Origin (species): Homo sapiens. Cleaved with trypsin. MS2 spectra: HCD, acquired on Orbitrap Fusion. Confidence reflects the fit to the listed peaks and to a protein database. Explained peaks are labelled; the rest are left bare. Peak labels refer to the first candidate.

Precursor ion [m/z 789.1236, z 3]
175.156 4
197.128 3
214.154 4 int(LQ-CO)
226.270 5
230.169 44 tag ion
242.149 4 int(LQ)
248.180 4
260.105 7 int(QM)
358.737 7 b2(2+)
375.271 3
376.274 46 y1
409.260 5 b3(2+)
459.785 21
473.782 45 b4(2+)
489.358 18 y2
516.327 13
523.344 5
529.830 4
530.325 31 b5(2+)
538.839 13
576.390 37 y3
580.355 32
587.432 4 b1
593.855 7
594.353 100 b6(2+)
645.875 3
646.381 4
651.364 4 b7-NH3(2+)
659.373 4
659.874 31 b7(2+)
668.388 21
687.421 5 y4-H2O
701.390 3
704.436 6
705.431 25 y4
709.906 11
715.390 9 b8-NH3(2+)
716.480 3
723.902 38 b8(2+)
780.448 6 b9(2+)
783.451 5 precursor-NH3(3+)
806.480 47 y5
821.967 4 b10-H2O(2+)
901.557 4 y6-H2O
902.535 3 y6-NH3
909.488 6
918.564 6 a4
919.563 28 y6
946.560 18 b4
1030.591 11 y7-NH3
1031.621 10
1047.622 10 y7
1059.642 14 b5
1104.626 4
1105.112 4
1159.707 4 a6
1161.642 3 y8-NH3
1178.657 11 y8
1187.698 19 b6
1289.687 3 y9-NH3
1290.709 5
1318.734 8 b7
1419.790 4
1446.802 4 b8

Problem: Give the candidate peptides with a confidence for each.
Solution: [TMT6plex]-K[TMT6plex]ETELQMQLTESLK[TMT6plex] (99%)

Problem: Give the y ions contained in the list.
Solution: y1, y2, y3, y4, y5, y6, y7 and y8.

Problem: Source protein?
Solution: FK506-binding protein 15 (FKBP15, Q5T1M5), residues 665 to 678.

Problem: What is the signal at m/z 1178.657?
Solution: Peak at m/z 1178.657, assigned y8: the last 8 residues (MQLTESLK), charge 1+.

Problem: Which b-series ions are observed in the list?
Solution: b1, b2, b3, b4, b5, b6, b7, b8 and b9.